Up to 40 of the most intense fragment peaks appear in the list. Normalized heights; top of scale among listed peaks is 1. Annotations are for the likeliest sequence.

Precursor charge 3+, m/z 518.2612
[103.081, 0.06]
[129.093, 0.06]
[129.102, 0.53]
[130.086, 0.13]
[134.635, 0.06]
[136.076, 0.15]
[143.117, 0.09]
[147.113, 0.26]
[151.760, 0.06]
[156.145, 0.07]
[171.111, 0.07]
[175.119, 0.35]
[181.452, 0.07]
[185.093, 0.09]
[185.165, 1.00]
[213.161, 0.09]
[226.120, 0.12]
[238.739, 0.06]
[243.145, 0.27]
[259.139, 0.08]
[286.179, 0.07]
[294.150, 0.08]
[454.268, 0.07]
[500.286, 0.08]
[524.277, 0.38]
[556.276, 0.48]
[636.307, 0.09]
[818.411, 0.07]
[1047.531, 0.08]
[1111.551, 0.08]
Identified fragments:
mz,ion
147.113,y1
294.150,y2
636.307,y5
1111.551,y9
556.276,y9++
213.161,b2
129.102,y1-H2O
130.086,y1-NH3
524.277,y9-CH4SO++
185.165,a2
185.093,PS internal
136.076,imm(Y)
Top candidate: VINDPSYKENVM(ox)K
Probability: 0.90
Lower-ranked matches: none close
PTMs: oxidation on M12
Calculated mass: 1551.7603 Da
Error: +0.9 ppm
Explained intensity: 65%
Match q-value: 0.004
Measured neutral mass: 1551.762 Da

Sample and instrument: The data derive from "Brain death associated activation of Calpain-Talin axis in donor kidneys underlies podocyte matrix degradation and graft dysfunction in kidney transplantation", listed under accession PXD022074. The sample under study is from Homo sapiens. Sample conditions: run type: fraction series; material: kidney cortex biopsy, pooled; fraction: gel slice 10. Protein cleavage by trypsin. Data acquired on Q Exactive HF.